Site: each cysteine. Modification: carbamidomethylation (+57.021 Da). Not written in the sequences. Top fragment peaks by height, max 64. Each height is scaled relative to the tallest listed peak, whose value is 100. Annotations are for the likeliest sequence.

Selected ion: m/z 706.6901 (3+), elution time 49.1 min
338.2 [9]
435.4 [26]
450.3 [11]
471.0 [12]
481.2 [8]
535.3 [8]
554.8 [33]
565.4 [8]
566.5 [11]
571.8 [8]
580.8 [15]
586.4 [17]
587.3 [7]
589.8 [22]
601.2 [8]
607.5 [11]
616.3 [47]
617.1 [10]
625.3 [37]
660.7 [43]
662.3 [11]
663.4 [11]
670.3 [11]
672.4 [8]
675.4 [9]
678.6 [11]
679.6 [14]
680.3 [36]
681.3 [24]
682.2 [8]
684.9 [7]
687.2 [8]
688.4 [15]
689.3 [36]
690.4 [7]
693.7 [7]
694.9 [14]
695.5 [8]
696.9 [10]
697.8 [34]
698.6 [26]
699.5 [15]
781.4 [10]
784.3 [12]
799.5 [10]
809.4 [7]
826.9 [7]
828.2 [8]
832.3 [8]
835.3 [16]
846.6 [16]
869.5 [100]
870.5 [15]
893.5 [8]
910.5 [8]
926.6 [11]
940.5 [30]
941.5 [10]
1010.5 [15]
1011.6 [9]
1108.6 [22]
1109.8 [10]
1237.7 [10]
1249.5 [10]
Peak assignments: 869.5 y7 | 435.4 y7²⁺ | 940.5 y8 | 471.0 y8²⁺ | 1108.6 y10 | 660.7 y12²⁺ | 835.3 y15²⁺ | 450.3 b4 | 799.5 b7 | 1010.5 b9 | 589.8 b11²⁺ | 1249.5 b12 | 625.3 b12²⁺ | 680.3 b6-H2O | 781.4 b7-H2O | 580.8 b11-H2O²⁺ | 616.3 b12-H2O²⁺ | 941.5 y8+i
Match: YTNATFTPNPAAPYTFTLK (near certain, 99%)
Mods: none; Mass error: +0.7 ppm; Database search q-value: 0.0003; Protein match: Guide RNA binding protein (Tb11.01.4860, Q382K8); Location: 151-169; Organism: Trypanosoma brucei

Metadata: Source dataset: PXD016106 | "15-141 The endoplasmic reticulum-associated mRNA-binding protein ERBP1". Sample origin: Trypanosoma brucei. Recorded for this sample: material: bloodstream-form cells, affinity-purified protein complexes; extract: tandem affinity purification eluate. The peptides result from digestion with trypsin. Recorded with CID fragmentation (instrument: LTQ Orbitrap). The fragment scans are low resolution (about ±0.5 m/z).